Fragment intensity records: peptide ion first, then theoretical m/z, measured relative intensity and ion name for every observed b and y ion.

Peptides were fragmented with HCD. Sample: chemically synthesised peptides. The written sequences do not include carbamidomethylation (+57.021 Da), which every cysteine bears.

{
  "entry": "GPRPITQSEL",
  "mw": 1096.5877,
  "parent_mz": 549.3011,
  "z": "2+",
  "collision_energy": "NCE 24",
  "peakList": {"132.102": [236, "y1"], "261.145": [138, "y2"], "311.183": [138, "b3"], "348.177": [198, "y3"], "375.716": [99, "b7^2"], "419.233": [351, "b8^2"], "476.235": [74, "y4"], "483.754": [999, "b9^2"], "521.319": [322, "b5"], "577.283": [104, "y5"], "622.367": [178, "b6"], "750.426": [785, "b7"], "787.420": [121, "y7"], "837.458": [517, "b8"], "966.500": [499, "b9"]}
}

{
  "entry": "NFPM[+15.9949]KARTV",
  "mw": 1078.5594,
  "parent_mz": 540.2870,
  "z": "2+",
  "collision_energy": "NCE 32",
  "peakList": {"219.134": [7, "y2"], "262.119": [100, "b2"], "287.687": [5, "y5^2"], "359.171": [23, "b3"], "361.205": [52, "y6^2"], "375.235": [23, "y3"], "409.731": [999, "y7^2"], "431.224": [4, "b7^2"], "446.272": [92, "y4"], "481.747": [4, "b8^2"], "483.266": [94, "y8^2"], "574.367": [162, "y5"], "721.403": [70, "y6"], "818.455": [573, "y7"], "965.524": [3, "y8"]}
}

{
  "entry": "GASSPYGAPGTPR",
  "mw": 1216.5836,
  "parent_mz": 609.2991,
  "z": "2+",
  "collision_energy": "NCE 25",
  "peakList": {"129.066": [54, "b2"], "175.119": [4, "y1"], "216.098": [40, "b3"], "272.172": [82, "y2"], "299.669": [1, "y6^2"], "303.130": [83, "b4"], "373.219": [8, "y3"], "400.183": [20, "b5"], "409.711": [9, "y8^2"], "430.241": [15, "y4"], "458.238": [999, "y9^2"], "501.754": [227, "y10^2"], "527.294": [486, "y5"], "545.270": [31, "y11^2"], "563.246": [33, "b6"], "580.788": [4, "y12^2"], "598.331": [63, "y6"], "620.267": [11, "b7"], "655.352": [176, "y7"], "691.305": [78, "b8"], "788.357": [3, "b9"], "818.416": [76, "y8"], "845.379": [1, "b10"], "915.468": [425, "y9"], "946.427": [14, "b11"], "1002.500": [23, "y10"], "1043.479": [1, "b12"], "1089.532": [14, "y11"]}
}

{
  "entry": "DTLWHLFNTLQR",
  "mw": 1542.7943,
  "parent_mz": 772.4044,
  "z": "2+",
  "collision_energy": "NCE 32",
  "peakList": {"175.119": [490, "y1"], "217.082": [200, "b2"], "330.166": [235, "b3"], "416.262": [120, "y3"], "514.785": [361, "y8^2"], "516.245": [180, "b4"], "607.825": [283, "y9^2"], "653.304": [215, "b5"], "766.388": [176, "b6"], "778.421": [718, "y6"], "891.505": [758, "y7"], "1028.564": [999, "y8"], "1214.643": [301, "y9"]}
}